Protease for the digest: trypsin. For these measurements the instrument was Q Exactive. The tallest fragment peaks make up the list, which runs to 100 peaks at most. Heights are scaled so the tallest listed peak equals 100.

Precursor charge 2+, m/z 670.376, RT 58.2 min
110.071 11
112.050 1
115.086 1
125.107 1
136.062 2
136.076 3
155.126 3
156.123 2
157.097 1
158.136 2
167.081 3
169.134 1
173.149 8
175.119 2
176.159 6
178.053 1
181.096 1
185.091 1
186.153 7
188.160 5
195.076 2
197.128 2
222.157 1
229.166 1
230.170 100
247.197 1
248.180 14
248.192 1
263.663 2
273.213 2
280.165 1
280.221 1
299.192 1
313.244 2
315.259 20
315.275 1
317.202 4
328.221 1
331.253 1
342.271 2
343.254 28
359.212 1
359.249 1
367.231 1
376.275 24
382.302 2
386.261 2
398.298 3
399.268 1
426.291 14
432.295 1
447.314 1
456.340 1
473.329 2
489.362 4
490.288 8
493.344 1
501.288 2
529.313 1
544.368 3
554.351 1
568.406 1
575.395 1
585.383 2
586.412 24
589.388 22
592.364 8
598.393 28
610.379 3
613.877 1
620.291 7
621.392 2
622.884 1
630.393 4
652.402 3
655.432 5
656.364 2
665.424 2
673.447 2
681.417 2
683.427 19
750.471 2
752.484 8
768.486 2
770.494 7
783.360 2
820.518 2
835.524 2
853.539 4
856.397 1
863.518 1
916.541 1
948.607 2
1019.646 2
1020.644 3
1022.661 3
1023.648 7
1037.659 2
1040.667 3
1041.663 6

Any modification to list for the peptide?
Yes, it carries a TMT 6/10/11-plex tag on the N-terminus, oxidation on M2, phosphorylation on S4 and a TMT 6/10/11-plex tag on K7.

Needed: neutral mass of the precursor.
Taking the proton mass 1.00728 off the m/z and then multiplying by 2 gives 1338.737 Da.

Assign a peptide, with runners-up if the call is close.
(+229.16)-LM(+15.99)PS(+79.97)PLK(+229.16) (almost certain, 99%)

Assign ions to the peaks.
230.170 (cleaved tag); 315.259 (a1); 328.221 (y4-H3PO4++); 343.254 (b1); 359.249 (y1-NH3); 376.275 (y1); 426.291 (b2-CH4SO); 489.362 (y2); 490.288 (b2); 586.412 (y3); 621.392 (precursor-H3PO4++); 655.432 (y4-H3PO4); 656.364 (b4-H3PO4); 752.484 (y5-H3PO4)